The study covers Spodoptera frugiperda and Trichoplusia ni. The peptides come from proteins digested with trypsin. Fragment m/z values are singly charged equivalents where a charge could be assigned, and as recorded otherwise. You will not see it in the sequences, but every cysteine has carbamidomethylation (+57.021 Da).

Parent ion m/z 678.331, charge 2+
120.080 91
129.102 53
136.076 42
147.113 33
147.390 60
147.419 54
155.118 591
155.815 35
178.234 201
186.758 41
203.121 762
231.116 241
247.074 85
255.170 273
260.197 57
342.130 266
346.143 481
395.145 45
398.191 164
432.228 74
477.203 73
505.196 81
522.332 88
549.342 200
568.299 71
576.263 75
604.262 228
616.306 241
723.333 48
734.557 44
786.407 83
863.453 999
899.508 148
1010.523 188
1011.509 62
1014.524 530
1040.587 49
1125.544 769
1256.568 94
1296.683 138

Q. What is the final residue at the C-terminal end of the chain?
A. K, lysine.

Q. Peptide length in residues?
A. A total of 11 residues.

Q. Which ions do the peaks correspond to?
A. 120.080 -> imm(F), 129.102 -> y1-H2O, 136.076 -> imm(Y), 147.113 -> y1, 203.121 -> a2, 231.116 -> b2, 247.074 -> internal MD, 260.197 -> y2, 342.130 -> internal PED, 346.143 -> b3, 432.228 -> y7++, 505.196 -> internal PEDY, 522.332 -> y4, 604.262 -> internal PEDYV, 863.453 -> y7, 1010.523 -> y8, 1125.544 -> y9

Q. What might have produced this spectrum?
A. VMDFPEDYVLK
Probability correct: 0.99
Not ruled out: none in contention

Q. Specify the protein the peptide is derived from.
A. 39S ribosomal protein L13, mitochondrial (LOC113504948, A0A7E5WSJ0, Trichoplusia ni), residues 168 to 178.

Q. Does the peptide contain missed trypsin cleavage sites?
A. No missed cleavages.

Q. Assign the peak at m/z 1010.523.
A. The peak at m/z 1010.523 belongs to y8, i.e. the last 8 residues (FPEDYVLK), charge 1+.

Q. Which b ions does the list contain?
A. b2 and b3.